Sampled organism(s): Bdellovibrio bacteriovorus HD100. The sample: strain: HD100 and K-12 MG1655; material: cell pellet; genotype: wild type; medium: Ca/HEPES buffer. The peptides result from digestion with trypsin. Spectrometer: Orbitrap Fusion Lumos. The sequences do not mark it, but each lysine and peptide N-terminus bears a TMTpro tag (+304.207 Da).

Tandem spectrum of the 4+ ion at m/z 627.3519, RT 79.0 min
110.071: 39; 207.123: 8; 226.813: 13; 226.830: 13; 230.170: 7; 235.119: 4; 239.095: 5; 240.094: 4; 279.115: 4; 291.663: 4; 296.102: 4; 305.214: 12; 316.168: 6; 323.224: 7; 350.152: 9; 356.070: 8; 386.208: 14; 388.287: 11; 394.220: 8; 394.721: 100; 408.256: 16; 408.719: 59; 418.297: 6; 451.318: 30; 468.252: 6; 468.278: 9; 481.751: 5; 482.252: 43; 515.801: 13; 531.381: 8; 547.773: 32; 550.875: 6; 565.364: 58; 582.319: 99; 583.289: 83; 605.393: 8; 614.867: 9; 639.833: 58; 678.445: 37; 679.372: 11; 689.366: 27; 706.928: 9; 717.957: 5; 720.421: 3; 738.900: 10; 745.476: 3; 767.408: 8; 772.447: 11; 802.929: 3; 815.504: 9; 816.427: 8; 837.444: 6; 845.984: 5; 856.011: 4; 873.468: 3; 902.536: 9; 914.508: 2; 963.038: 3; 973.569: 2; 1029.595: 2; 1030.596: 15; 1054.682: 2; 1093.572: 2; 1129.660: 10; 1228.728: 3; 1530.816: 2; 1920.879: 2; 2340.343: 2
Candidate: YNPHFMALVVGASHLNK
Probability correct: 0.99
Alternatives: nothing close
PTMs: only the fixed ones
Chemical formula: C103[13C]14H182N26[15N]4O28S
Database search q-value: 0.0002
Order not fixed by the main ion series: none
Annotated peaks: {"110.071": "immonium H", "207.123": "internal-PH-CO", "235.119": "internal-PH", "279.115": "internal-FM", "305.214": "intact tag", "316.168": "internal-MAL", "350.152": "internal-FMA", "408.256": "y4++", "408.719": "b4++", "451.318": "y1", "468.278": "b1", "482.252": "b5++", "515.801": "y7++", "547.773": "b6++", "565.364": "y2", "582.319": "b2", "583.289": "b7++", "614.867": "y9++", "639.833": "b8++", "678.445": "y3", "679.372": "b3", "689.366": "b9++", "706.928": "y11++", "738.900": "b10++", "767.408": "b11++", "772.447": "y12++", "802.929": "b12++", "815.504": "y4", "816.427": "b4", "837.444": "b13-H2O++", "845.984": "y13++", "902.536": "y5", "914.508": "y14++", "963.038": "y15++", "973.569": "y6", "1030.596": "y7", "1129.660": "y8", "1228.728": "y9"}